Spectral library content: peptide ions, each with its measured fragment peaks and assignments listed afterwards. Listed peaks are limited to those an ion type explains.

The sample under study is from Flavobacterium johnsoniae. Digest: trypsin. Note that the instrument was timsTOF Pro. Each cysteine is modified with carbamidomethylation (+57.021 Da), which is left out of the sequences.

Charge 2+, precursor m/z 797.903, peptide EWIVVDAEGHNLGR
288.134=15 a2, 298.116=3 b2-H2O, 316.128=27 b2, 411.198=9 b3-H2O, 415.179=3 internal-VDAE, 429.212=36 b3
484.728=4 y9^2, 500.288=3 a4, 510.268=10 b4-H2O, 528.279=18 b4, 583.795=10 y11^2, 627.347=6 b5
640.335=4 y12^2, 733.386=7 y13^2, 782.394=18 y7, 789.397=19 prec-NH3^2, 795.416=3 b7-H2O, 813.417=2 b7
835.404=5 y8-H2O, 853.422=30 y8, 942.451=2 b8, 968.456=38 y9, 1067.522=50 y10, 1166.590=35 y11
1402.674=3 b13-H2O, 1594.796=100 prec
Posterior probability: 99%

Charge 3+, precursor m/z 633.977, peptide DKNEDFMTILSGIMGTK
226.114=7 b2-H2O, 358.176=6 b3, 436.226=12 y4, 549.309=8 y5, 602.239=7 b5, 606.327=38 y6
627.985=8 prec-H2O^3, 693.359=100 y7, 788.429=5 y8-H2O, 806.442=71 y8, 862.332=9 b7-H2O, 880.364=16 b7
981.404=33 b8, 1020.578=29 y10, 1076.466=16 b9-H2O
Posterior probability: 99%

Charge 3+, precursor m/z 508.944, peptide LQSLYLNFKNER
304.156=23 y2, 418.202=32 y3, 477.270=32 internal-SLYL, 546.303=36 y4, 642.344=38 y10^2, 697.865=62 y11-NH3^2
706.376=36 y11^2, 807.403=58 y6, 920.488=67 y7, 1083.557=100 y8
Posterior probability: 99%

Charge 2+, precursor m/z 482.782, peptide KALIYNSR
285.225=8 a3, 313.222=10 b3, 376.197=10 y3, 426.304=5 b4, 474.270=13 prec-NH3^2, 539.258=47 y4
571.352=5 b5-H2O, 652.340=53 y5, 747.413=3 y6-H2O, 765.421=92 y6, 819.430=4 y7-NH3, 836.457=100 y7
964.559=34 prec
Posterior probability: 99%

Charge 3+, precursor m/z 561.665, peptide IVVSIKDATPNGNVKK
378.717=19 y7^2, 416.213=9 internal-KDAT, 488.326=5 y4, 494.342=6 b5-H2O, 545.335=7 y5, 642.866=5 y12^2
643.368=6 y12^2 M+1, 727.405=17 y14-NH3^2, 755.469=5 b7, 756.427=9 y7, 857.480=4 y8, 927.544=20 b9
928.516=10 y9, 1043.547=13 y10, 1267.720=8 y12-NH3, 1371.762=35 y13, 1470.823=100 y14
Posterior probability: 99%